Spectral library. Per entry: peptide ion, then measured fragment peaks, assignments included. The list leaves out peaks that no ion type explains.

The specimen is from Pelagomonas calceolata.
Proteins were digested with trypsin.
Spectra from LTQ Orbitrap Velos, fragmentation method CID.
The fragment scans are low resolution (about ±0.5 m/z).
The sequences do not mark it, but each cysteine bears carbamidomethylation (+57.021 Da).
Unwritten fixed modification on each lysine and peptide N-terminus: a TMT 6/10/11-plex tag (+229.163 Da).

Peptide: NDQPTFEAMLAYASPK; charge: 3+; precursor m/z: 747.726
376.24;130 "y1+"
377.25;35 "y1+ isotope"
473.30;819 "y2+"
474.23;148 "y2+ isotope"
531.34;82 "b7++"
559.23;56 "a3+"
560.37;582 "y3+"
561.29;65 "y3+ isotope"
566.82;390 "b8++"
587.28;56 "b3+"
613.42;174 "y4-H2O+"
631.47;276 "y4+"
632.46;608 "b9++"
688.80;968 "b10++"
715.66;100 "b11-H2O++"
776.46;133 "y5-H2O+"
794.47;170 "y5+"
795.51;71 "y5+ isotope"
806.03;559 "b12++"
841.62;919 "b13++"
847.48;41 "y6-H2O+"
885.17;999 "b14++"
1132.51;61 "b8+"
Est. probability: 99%

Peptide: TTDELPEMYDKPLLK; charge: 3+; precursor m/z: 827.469
331.14;32 "b1+"
376.21;96 "y1+"
489.32;58 "y2+"
529.14;999 "y5++"
547.27;209 "b3+"
548.39;87 "b3+ isotope"
676.32;135 "b4+"
681.55;31 "y4-H2O+"
699.53;337 "y4+"
700.52;131 "y4+ isotope"
789.45;199 "b5+"
790.35;96 "b5+ isotope"
846.73;212 "y10++"
891.86;260 "b11++"
967.87;235 "y12++"
996.97;84 "b13++"
1015.53;70 "b7+"
1016.55;40 "b7+ isotope"
1053.15;75 "b14++"
1056.82;74 "y5+"
1075.69;41 "y14++"
1154.77;78 "y6-NH3+"
1424.64;204 "b10+"
1425.68;132 "b10+ isotope"
Est. probability: 99%

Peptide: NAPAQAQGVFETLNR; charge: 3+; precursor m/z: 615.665
289.16;73 "y2+"
344.26;42 "b1+"
391.90;224 "b6++"
402.29;77 "y3+"
415.28;107 "b2+"
455.85;93 "b7++"
484.43;999 "b8++ or a3+"
503.31;157 "y4+"
532.42;48 "y9++"
533.98;542 "b9++"
568.00;70 "y10++"
583.39;96 "b4+"
632.39;145 "y5+"
711.45;168 "b5+"
712.48;47 "b5+ isotope"
722.68;126 "b12++"
761.45;77 "y6-H2O+"
770.11;306 "b13-H2O++"
779.43;471 "y6+"
780.50;142 "y6+ isotope"
782.53;89 "b6+"
878.53;59 "y7+"
910.63;43 "b7+"
935.55;140 "y8+"
936.51;53 "y8+ isotope"
967.57;33 "b8+"
1066.60;40 "b9+"
Est. probability: 99%

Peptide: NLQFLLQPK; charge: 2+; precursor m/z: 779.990
344.22;228 "b1+"
376.25;270 "y1+"
457.30;136 "b2+"
473.34;999 "y2+"
474.29;277 "y2+ isotope"
583.51;116 "y3-H2O+"
584.39;298 "y3-NH3+"
585.37;332 "b3+"
601.36;115 "y3+"
714.56;293 "y4+"
732.48;415 "b4+"
733.48;102 "b4+ isotope"
827.54;194 "y5+ or b5-H2O+"
845.57;262 "b5+"
846.53;162 "b5+ isotope"
958.67;309 "b6+"
959.63;225 "b6+ isotope"
974.77;138 "y6+"
1086.75;522 "b7+"
1087.70;267 "b7+ isotope"
1215.78;256 "y8+"
1216.67;248 "y8+ isotope"
Est. probability: 99%

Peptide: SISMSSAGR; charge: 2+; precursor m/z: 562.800
175.08;439 "y1+"
289.20;317 "a1+"
317.18;684 "b1+"
402.41;458 "a2+"
430.25;697 "b2+"
477.43;502 "y5+"
517.41;812 "b3+"
695.39;999 "y7+"
696.37;371 "y7+ isotope"
735.42;679 "b5+"
808.43;575 "y8+"
822.51;354 "b6+"
893.58;468 "b7+"
950.55;774 "b8+"
951.49;509 "b8+ isotope"
Est. probability: 99%